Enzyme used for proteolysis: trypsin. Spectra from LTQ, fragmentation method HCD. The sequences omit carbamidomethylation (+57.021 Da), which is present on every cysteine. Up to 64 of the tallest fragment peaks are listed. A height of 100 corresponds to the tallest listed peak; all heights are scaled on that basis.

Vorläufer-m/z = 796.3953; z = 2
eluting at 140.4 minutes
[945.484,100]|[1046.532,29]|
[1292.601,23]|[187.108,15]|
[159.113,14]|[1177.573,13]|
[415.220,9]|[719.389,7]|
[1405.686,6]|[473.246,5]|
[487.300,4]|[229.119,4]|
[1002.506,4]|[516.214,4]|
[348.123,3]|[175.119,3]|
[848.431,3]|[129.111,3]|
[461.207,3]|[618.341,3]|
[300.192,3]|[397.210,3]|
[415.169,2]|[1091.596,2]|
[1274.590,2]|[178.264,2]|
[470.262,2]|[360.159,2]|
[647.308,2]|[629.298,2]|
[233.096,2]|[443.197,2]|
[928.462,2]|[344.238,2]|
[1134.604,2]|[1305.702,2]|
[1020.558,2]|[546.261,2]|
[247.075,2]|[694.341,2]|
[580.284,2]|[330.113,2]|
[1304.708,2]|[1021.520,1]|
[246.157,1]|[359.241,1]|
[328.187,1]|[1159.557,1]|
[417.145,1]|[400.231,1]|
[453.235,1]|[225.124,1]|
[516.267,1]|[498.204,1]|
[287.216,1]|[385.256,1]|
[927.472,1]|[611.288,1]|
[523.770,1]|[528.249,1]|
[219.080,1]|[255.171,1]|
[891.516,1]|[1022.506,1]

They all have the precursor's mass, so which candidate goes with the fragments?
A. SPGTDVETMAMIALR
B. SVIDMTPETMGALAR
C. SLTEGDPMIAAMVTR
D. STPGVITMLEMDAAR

(B)

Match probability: 0.99
Assigned peaks: 945.484 is y9; 1046.532 is y10; 1292.601 is y12; 187.108 is b2; 159.113 is a2; 1177.573 is y11; 415.220 is b4; 719.389 is y7; 1405.686 is y13; 473.246 is y9^2; 487.300 is y5; 229.119 is internal ID; 516.214 is internal PETMG; 348.123 is internal DMT; 175.119 is y1; 848.431 is y8; 461.207 is internal IDMT; 618.341 is y6; 300.192 is b3; 397.210 is b4-18; 1274.590 is y12-18; 360.159 is internal IDM; 647.308 is b6; 629.298 is b6-18; 233.096 is internal MT; 928.462 is y9-17; 546.261 is b5; 247.075 is internal DM; 694.341 is y13-18^2; 580.284 is y11-18^2; 330.113 is internal DMT-18; 246.157 is y2; 359.241 is y3; 328.187 is internal VID; 1159.557 is y11-18; 927.472 is y9-18; 523.770 is y10^2; 528.249 is b5-18; 219.080 is internal DM-28